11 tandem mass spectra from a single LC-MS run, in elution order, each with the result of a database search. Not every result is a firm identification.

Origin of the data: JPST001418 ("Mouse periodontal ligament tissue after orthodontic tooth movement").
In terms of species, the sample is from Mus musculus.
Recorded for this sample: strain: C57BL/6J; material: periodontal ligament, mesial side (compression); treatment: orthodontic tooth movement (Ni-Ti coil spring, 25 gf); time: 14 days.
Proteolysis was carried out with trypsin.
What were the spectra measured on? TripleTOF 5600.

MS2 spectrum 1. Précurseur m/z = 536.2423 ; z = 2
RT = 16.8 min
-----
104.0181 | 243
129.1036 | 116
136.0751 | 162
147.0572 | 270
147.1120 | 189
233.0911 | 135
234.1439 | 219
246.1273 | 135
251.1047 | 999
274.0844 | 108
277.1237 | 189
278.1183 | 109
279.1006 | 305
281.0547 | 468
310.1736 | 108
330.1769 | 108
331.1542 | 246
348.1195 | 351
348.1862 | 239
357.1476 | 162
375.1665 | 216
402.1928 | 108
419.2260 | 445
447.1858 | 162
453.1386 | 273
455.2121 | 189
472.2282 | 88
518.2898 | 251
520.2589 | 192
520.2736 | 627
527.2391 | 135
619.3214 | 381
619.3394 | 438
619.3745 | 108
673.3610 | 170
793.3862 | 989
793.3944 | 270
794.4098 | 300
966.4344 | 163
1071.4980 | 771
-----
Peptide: DYC[+71.0371]VTANSK - good, 90%
Fragment matches:
129.1036,y1-H2O
136.0751,imm(Y)
147.1120,y1
234.1439,y2
251.1047,a2
279.1006,b2
310.1736,y6 2+
330.1769,y3-H2O
348.1862,y3
375.1665,int. C[+71.0371]VT
402.1928,y4-NH3
419.2260,y4
453.1386,b3
520.2736,y5
527.2391,precursor-H2O 2+
619.3394,y6
793.3862,y7

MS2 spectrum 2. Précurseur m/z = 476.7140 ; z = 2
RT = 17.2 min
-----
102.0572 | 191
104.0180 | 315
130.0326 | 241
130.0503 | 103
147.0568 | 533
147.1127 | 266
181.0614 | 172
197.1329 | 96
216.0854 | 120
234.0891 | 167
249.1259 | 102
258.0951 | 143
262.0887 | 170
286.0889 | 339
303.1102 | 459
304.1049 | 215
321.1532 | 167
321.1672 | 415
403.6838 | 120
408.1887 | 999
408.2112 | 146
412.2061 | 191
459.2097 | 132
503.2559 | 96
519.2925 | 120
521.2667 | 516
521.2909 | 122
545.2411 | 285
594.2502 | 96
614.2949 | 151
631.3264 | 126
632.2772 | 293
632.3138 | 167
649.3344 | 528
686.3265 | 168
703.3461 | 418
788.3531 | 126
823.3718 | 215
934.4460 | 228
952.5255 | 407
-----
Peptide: [+42.0106]-SC[+71.0371]QISC[+71.0371]K - good, 90%
Fragment matches:
130.0503,b1
147.1127,y1
286.0889,b2-H2O
303.1102,int. C[+71.0371]Q
321.1532,y2
403.6838,y6-NH3 2+
408.1887,y3
503.2559,y4-H2O
521.2667,y4
545.2411,b4
631.3264,y5-H2O
632.2772,b5
632.3138,y5-NH3
649.3344,y5
823.3718,y6

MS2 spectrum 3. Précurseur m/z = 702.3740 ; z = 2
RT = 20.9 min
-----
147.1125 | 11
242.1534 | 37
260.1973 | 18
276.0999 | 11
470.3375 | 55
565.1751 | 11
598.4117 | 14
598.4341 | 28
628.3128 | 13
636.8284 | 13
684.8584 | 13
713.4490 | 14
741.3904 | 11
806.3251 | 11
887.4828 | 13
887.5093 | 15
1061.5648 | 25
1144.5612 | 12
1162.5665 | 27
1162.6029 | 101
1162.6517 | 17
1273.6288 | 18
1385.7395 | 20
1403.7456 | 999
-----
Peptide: LQTC[+71.0371]C[+71.0371]DKPLLK - good, 90%
Fragment matches:
147.1125,y1
242.1534,b2
260.1973,y2
470.3375,y4
565.1751,int. TC[+71.0371]C[+71.0371]D
598.4341,y5
636.8284,y10-H2O 2+
806.3251,b6
887.5093,y7
1061.5648,y8
1144.5612,b9
1162.6029,y9
1273.6288,y10-NH3
1403.7456,precursor

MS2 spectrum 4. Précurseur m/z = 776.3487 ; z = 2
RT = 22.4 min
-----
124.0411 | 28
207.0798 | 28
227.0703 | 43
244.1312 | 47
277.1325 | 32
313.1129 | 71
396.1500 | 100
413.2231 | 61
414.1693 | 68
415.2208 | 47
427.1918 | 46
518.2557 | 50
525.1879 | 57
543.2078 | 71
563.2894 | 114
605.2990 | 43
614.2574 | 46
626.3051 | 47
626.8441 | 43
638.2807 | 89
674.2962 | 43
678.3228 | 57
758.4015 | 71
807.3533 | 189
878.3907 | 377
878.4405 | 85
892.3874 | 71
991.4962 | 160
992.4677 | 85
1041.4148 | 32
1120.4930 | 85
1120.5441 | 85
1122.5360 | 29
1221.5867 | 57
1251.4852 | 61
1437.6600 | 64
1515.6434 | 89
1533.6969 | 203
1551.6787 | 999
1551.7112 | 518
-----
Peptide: ESNTELAEDC[+71.0371]EIK - good, 90%
Fragment matches:
313.1129,b3-H2O
414.1693,b4-H2O
415.2208,int. TELA
543.2078,b5-H2O
563.2894,y4
674.2962,b6
678.3228,y5
807.3533,y6
878.3907,y7
991.4962,y8
1120.5441,y9
1221.5867,y10

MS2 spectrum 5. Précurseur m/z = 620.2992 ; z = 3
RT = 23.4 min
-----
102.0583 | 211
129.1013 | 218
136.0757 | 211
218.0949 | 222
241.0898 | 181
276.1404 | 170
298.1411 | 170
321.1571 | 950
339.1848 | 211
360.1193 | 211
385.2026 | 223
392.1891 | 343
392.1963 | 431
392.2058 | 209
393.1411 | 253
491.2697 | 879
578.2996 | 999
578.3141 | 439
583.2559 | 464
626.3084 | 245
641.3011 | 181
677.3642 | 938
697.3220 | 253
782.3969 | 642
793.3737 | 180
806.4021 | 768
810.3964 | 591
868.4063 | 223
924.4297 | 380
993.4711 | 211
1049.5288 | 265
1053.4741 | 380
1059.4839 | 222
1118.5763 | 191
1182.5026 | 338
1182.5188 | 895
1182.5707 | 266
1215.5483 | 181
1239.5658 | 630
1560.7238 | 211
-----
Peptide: ANLM[+15.9949]HNLGGEEVSVAC[+71.0371]K - good, 90%
Fragment matches:
129.1013,y1-H2O
321.1571,y2
339.1848,y6 2+
392.1963,y3
491.2697,y4
578.2996,y5
583.2559,b5
641.3011,b12 2+
677.3642,y6
697.3220,b6
782.3969,a7
793.3737,b7-NH3
806.4021,y7
810.3964,b7
924.4297,b9
1053.4741,b10
1182.5188,b11
1560.7238,y14

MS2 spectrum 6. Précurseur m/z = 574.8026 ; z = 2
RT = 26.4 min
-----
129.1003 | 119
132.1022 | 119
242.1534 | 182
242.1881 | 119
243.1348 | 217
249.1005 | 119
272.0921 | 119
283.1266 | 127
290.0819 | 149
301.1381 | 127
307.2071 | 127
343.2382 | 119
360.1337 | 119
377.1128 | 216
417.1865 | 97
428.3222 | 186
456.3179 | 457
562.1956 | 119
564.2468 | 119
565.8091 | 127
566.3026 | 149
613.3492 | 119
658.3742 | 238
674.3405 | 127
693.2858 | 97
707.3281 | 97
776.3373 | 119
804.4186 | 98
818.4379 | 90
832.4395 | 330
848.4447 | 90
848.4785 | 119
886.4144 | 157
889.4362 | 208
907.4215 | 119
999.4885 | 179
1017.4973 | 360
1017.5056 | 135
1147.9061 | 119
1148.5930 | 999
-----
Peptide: KITISDC[+71.0371]GQL - good, 90%
Fragment matches:
132.1022,y1
242.1881,b2
243.1348,y2-NH3
343.2382,b3
360.1337,int. C[+71.0371]GQ
377.1128,int. SDC[+71.0371]
428.3222,a4
456.3179,b4
658.3742,b6
693.2858,y6
832.4395,b7
889.4362,b8
907.4215,y8
999.4885,b9-H2O
1017.5056,b9
1148.5930,precursor

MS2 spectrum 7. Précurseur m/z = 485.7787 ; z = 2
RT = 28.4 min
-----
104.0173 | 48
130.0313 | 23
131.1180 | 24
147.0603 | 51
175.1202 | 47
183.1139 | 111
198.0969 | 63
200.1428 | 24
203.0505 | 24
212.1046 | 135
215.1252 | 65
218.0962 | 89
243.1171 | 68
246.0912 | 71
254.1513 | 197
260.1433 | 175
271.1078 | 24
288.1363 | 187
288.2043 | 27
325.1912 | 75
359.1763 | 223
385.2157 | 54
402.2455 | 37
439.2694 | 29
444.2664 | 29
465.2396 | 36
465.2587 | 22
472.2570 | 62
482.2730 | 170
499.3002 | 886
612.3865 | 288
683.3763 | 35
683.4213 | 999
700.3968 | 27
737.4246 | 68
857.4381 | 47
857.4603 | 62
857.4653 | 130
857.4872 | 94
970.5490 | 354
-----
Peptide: LC[+71.0371]AIPNLR - good, 90%
Fragment matches:
175.1202,y1
212.1046,int. PN
218.0962,int. C[+71.0371]A-CO
246.0912,int. C[+71.0371]A
260.1433,a2
288.1363,b2
288.2043,y2
359.1763,b3
385.2157,y3-NH3
402.2455,y3
444.2664,a4
472.2570,b4
482.2730,y4-NH3
499.3002,y4
612.3865,y5
683.4213,y6
857.4653,y7
970.5490,precursor

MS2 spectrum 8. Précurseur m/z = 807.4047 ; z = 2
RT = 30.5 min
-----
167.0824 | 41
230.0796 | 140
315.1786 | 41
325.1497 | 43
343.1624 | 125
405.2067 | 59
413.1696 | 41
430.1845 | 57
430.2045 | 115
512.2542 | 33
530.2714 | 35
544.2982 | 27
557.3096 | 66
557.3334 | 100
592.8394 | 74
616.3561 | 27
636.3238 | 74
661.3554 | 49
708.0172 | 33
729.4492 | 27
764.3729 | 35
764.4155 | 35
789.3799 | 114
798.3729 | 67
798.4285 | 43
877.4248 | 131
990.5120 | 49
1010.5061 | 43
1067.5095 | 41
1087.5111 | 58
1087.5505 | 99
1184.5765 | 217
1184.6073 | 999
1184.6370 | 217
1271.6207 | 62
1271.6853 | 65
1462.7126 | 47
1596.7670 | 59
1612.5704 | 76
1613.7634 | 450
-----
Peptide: DNLSPPLGQC[+71.0371]LTER - good, 90%
Fragment matches:
230.0796,b2
325.1497,b3-H2O
343.1624,b3
405.2067,y3
413.1696,b4-NH3
430.2045,y7-H2O 2+
636.3238,y11 2+
877.4248,y7
990.5120,y8
1087.5505,y9
1184.6073,y10
1271.6207,y11

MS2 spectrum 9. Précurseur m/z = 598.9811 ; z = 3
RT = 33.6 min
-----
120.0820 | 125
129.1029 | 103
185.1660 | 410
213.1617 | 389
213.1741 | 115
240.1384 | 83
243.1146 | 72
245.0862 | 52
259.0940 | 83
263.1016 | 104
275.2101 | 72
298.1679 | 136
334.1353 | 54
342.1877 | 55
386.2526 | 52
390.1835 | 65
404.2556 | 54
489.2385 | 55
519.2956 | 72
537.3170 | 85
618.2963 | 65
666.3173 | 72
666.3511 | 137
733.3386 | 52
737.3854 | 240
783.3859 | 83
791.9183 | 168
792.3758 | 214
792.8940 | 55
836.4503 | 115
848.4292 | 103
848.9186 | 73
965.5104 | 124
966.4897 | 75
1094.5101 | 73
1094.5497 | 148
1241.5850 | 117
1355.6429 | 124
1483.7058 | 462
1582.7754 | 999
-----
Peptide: VLVGANFEEVAFDEKK - firm, 99%
Fragment matches:
120.0820,imm(F)
129.1029,y1-H2O
185.1660,a2
213.1617,b2
259.0940,int. EE
263.1016,int. FD
275.2101,y2
404.2556,y3
666.3511,y5
733.3386,y13-H2O 2+
737.3854,y6
783.3859,y14-NH3 2+
836.4503,y7
848.4292,y15 2+
965.5104,y8
1094.5497,y9
1241.5850,y10
1355.6429,y11
1483.7058,y13
1582.7754,y14

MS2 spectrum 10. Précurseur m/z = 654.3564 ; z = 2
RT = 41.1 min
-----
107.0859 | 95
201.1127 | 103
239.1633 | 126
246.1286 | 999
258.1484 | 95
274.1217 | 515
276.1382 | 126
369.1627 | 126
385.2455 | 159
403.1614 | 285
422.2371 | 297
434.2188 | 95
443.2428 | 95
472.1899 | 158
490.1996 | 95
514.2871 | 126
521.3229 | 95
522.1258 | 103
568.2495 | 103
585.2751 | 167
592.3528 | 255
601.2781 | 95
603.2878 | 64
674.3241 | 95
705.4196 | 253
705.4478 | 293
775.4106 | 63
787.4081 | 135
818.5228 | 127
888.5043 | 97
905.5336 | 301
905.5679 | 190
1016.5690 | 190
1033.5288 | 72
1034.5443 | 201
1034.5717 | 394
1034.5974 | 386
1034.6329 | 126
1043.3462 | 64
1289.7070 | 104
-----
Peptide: WSEKELFLQK - fair, 80%
Fragment matches:
246.1286,a2
258.1484,y2-NH3
274.1217,b2
403.1614,b3
888.5043,y7-NH3
905.5336,y7
1016.5690,y8-H2O
1033.5288,b8
1034.5974,y8

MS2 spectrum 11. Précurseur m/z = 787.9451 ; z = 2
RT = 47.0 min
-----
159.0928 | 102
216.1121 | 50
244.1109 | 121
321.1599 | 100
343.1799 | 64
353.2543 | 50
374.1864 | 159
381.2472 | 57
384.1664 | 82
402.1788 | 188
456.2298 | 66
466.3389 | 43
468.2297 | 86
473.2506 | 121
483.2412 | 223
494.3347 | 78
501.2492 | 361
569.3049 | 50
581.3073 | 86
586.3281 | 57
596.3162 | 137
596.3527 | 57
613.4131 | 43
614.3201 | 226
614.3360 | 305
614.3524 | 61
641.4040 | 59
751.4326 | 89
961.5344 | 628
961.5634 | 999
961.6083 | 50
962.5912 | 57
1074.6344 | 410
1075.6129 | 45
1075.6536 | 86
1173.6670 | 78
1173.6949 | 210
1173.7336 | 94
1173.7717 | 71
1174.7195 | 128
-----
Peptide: SAGWVIPIGLLFC[+71.0371]K - good, 90%
Fragment matches:
159.0928,imm(W)
216.1121,int. GW-CO
244.1109,int. GW
321.1599,y2
343.1799,int. GWV
374.1864,a4
384.1664,b4-H2O
402.1788,b4
468.2297,y3
473.2506,a5
483.2412,b5-H2O
494.3347,int. PIGLL
501.2492,b5
581.3073,y4
596.3162,b6-H2O
614.3360,b6
641.4040,int. PIGLLF
961.5634,y8
1074.6344,y9
1173.6949,y10